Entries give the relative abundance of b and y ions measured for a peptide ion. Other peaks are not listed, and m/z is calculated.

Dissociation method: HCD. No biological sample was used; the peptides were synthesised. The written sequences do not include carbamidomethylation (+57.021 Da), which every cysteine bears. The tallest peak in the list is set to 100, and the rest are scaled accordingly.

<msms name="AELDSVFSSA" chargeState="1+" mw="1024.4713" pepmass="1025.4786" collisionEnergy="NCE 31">
<masses>177.0870 201.0870 264.1190 314.1711 411.1874 429.1980 510.2558 516.2300 597.2878 615.2985</masses>
<heights>18 100 16 46 38 58 13 61 54 36</heights>
<ann>"y2" "b2" "y3" "b3" "y4" "b4" "y5" "b5" "y6" "b6"</ann>
</msms>

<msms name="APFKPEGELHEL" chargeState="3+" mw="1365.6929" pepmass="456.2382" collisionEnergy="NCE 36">
<masses>132.1019 169.0972 261.1445 398.2034 462.2271 511.2875 599.8088 697.3515 826.3941 923.4469 1051.5419</masses>
<heights>19 12 5 52 24 18 4 16 10 100 6</heights>
<ann>"y1" "b2" "y2" "y3" "y8 2+" "y4" "y10 2+" "y6" "y7" "y8" "y9"</ann>
</msms>

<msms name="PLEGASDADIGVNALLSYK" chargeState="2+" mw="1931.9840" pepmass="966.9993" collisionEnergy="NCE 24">
<masses>147.1128 211.1441 310.1761 340.1867 397.2082 468.2453 510.2922 555.2773 623.3763 670.3043 741.3414 808.4564 856.3683 861.9308 964.5462 969.4524 1077.6302 1192.6572 1263.6943 1378.7213 1465.7533 1536.7904 1593.8119</masses>
<heights>17 37 19 63 68 53 32 14 13 31 19 28 37 19 100 38 30 40 46 27 46 25 24</heights>
<ann>"y1" "b2" "y2" "b3" "y3" "b5" "y4" "b6" "y5" "b7" "b8" "y7" "b9" "y17 2+" "y9" "b10" "y10" "y11" "y12" "y13" "y14" "y15" "y16"</ann>
</msms>

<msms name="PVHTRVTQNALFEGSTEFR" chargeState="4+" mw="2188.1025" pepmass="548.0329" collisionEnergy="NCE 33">
<masses>175.1190 197.1284 226.1186 322.1874 345.1894 451.2299 460.2591 517.2805 552.2776 552.7991 580.3005 609.3411 639.3097 682.8753 696.3311 747.3966 750.3599 825.3737 919.5108 972.4421 1104.5908 1217.6749</masses>
<heights>9 6 3 17 4 12 11 57 16 100 3 25 12 6 44 5 3 15 3 10 8 3</heights>
<ann>"y1" "b2" "y3 2+" "y2" "b9 3+" "y3" "b8 2+" "b9 2+" "y4" "b10 2+" "b16 3+" "b11 2+" "y5" "b12 2+" "y6" "b13 2+" "y13 2+" "y7" "b8" "y8" "b10" "b11"</ann>
</msms>

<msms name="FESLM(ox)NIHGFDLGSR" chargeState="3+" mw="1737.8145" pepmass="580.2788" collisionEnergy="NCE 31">
<masses>175.1190 277.1183 319.1725 364.1503 432.2565 444.7198 501.2618 547.2834 558.2833 631.8010 688.3430 694.3519 731.8590 751.3734 796.3803 888.4323 1001.5163 1115.5592</masses>
<heights>8 51 8 8 39 17 6 16 13 40 15 12 100 63 21 70 11 10</heights>
<ann>"y1" "b2" "y3" "b3" "y4" "y8 2+" "y9 2+" "y5" "y10 2+" "y11 2+" "y12 2+" "y6" "y13 2+" "y7" "y14 2+" "y8" "y9" "y10"</ann>
</msms>

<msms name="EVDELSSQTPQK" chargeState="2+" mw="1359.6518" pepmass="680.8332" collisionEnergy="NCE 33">
<masses>147.1128 229.1183 275.1714 344.1452 372.2242 473.1878 473.2718 509.2642 586.2719 601.3304 688.3624 775.3945 888.4785 1017.5211 1132.5481</masses>
<heights>22 15 7 15 100 17 27 3 5 10 28 98 36 13 37</heights>
<ann>"y1" "b2" "y2" "b3" "y3" "b4" "y4" "y9 2+" "b5" "y5" "y6" "y7" "y8" "y9" "y10"</ann>
</msms>

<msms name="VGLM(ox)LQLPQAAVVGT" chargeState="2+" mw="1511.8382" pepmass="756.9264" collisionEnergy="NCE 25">
<masses>120.0655 157.0972 177.0870 270.1812 276.1554 375.2238 417.2166 446.2609 517.2980 530.3007 645.3566 658.3593 742.4094 771.4433 855.4935 868.4961 983.5520 996.5547 1067.5918 1138.6289 1237.6973 1336.7657</masses>
<heights>7 8 10 8 40 12 16 4 2 16 1 43 57 100 11 3 2 12 18 78 76 8</heights>
<ann>"y1" "b2" "y2" "b3" "y3" "y4" "b4" "y5" "y6" "b5" "y7" "b6" "y8" "b7" "y9" "b8" "y10" "b9" "b10" "b11" "b12" "b13"</ann>
</msms>

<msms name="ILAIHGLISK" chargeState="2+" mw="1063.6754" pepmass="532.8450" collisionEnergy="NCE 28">
<masses>147.1128 227.1754 234.1448 298.2125 327.7003 347.2289 384.2423 411.2966 419.7609 460.3130 476.3029 517.3344 548.3555 605.3770 654.3933 718.4610 767.4774 831.5451 838.5145 918.5771 951.5986</masses>
<heights>8 48 15 37 14 4 13 3 66 1 65 24 7 11 53 9 28 9 100 4 13</heights>
<ann>"y1" "b2" "y2" "b3" "y6 2+" "y3" "y7 2+" "b4" "y8 2+" "y4" "y9 2+" "y5" "b5" "b6" "y6" "b7" "y7" "b8" "y8" "b9" "y9"</ann>
</msms>

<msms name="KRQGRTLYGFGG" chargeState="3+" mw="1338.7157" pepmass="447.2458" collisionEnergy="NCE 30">
<masses>133.0608 280.1292 285.2033 313.6959 364.2197 420.7617 502.2934 530.8041 604.3384 606.3176 613.2980 632.8491</masses>
<heights>39 3 1 1 1 2 7 100 71 1 1 32</heights>
<ann>"y2" "y3" "b2" "b5 2+" "b6 2+" "b7 2+" "b8 2+" "b9 2+" "b10 2+" "y11 2+" "y6" "b11 2+"</ann>
</msms>

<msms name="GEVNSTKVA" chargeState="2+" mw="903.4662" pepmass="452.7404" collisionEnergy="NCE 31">
<masses>187.0713 189.1234 286.1397 317.2183 400.1827 418.2660 505.2980 619.3409 718.4094 815.4258</masses>
<heights>100 10 13 19 4 9 26 46 20 4</heights>
<ann>"b2" "y2" "b3" "y3" "b4" "y4" "y5" "y6" "y7" "b8"</ann>
</msms>

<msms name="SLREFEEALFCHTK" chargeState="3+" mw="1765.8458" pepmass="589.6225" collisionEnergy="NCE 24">
<masses>147.1128 201.1234 248.1605 273.1287 346.6629 357.2245 381.6927 385.2194 403.2049 438.7234 446.2140 481.7325 486.2671 503.2448 538.2745 545.2501 567.7661 611.8088 633.3355 692.3185 705.8215 760.3536 762.3781 783.8721 805.4025 810.8774 876.4396 891.4207 962.4578 1005.4822 1075.5419 1134.5248 1222.6102 1382.6409</masses>
<heights>9 4 13 1 20 2 9 8 28 22 25 35 3 6 11 32 3 2 9 100 2 8 25 4 40 10 19 36 72 8 20 1 3 2</heights>
<ann>"y1" "b2" "y2" "y4 2+" "y5 2+" "b3" "b6 2+" "y3" "y6 2+" "y7 2+" "b7 2+" "b8 2+" "b4" "y8 2+" "b9 2+" "y4" "y9 2+" "b10 2+" "b5" "y5" "y11 2+" "b12 2+" "b6" "y12 2+" "y6" "b13 2+" "y7" "b7" "b8" "y8" "b9" "y9" "b10" "b11"</ann>
</msms>

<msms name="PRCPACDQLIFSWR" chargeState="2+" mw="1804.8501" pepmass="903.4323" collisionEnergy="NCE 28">
<masses>175.1190 254.1611 414.1918 595.2987 776.8554 857.3393 949.5254 1064.5524 1211.5659 1358.6344 1392.6729 1552.7035 1631.7457</masses>
<heights>28 28 14 11 9 100 89 7 12 10 27 16 8</heights>
<ann>"y1" "b2" "b3" "y4" "y12 2+" "b7" "y7" "y8" "b10" "b11" "y11" "y12" "b13"</ann>
</msms>

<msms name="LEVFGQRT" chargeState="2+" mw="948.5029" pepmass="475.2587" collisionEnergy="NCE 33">
<masses>120.0655 243.1339 276.1666 304.6612 342.2024 404.2252 461.2467 608.3151 707.3835 836.4261</masses>
<heights>2 100 4 3 6 4 59 97 92 31</heights>
<ann>"y1" "b2" "y2" "y5 2+" "b3" "y3" "y4" "y5" "y6" "y7"</ann>
</msms>

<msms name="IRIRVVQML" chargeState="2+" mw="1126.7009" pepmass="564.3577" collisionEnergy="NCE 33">
<masses>132.1019 263.1424 270.1924 369.2609 433.2902 498.8104 507.8157 858.5229</masses>
<heights>18 12 8 7 9 8 100 15</heights>
<ann>"y1" "y2" "b2" "b6 2+" "b7 2+" "b8 2+" "y8 2+" "y7"</ann>
</msms>